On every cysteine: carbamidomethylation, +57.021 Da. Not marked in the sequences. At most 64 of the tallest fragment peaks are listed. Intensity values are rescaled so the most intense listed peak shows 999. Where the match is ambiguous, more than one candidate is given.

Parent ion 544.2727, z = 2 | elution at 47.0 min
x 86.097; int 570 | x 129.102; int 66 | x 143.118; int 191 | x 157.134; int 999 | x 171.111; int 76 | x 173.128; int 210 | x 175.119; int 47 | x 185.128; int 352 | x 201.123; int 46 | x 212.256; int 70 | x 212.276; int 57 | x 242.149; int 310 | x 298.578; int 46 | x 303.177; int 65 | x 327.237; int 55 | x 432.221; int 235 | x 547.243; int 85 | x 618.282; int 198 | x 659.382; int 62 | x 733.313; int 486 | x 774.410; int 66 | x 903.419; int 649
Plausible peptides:
1) ALGLDADEGAR - high, 99%
Formula: C44H74N14O18; Monoisotopic mass: 1086.5306 Da; Precursor mass error: +0.3 ppm; Bond coverage: 8 of 10; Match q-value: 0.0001
Marked peaks:
x 86.097; int 570; label Imm-L/I | x 129.102; int 66; label n/a | x 143.118; int 191; label internal-LG-CO | x 157.134; int 999; label a2 | x 171.111; int 76; label internal-LG | x 173.128; int 210; label n/a | x 175.119; int 47; label y1 | x 185.128; int 352; label b2 | x 201.123; int 46; label n/a | x 212.256; int 70; label n/a | x 212.276; int 57; label n/a | x 242.149; int 310; label b3 | x 298.578; int 46; label n/a | x 303.177; int 65; label y3 | x 327.237; int 55; label n/a | x 432.221; int 235; label y4 | x 547.243; int 85; label y5 | x 618.282; int 198; label y6 | x 659.382; int 62; label n/a | x 733.313; int 486; label y7 | x 774.410; int 66; label n/a | x 903.419; int 649; label y9

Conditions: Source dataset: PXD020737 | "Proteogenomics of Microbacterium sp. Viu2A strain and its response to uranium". Sample origin: Microbacterium sp. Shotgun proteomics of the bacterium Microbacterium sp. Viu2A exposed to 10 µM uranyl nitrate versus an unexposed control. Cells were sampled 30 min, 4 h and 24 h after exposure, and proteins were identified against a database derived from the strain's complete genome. Cleavage enzyme: trypsin. The instrument used was Q Exactive HF.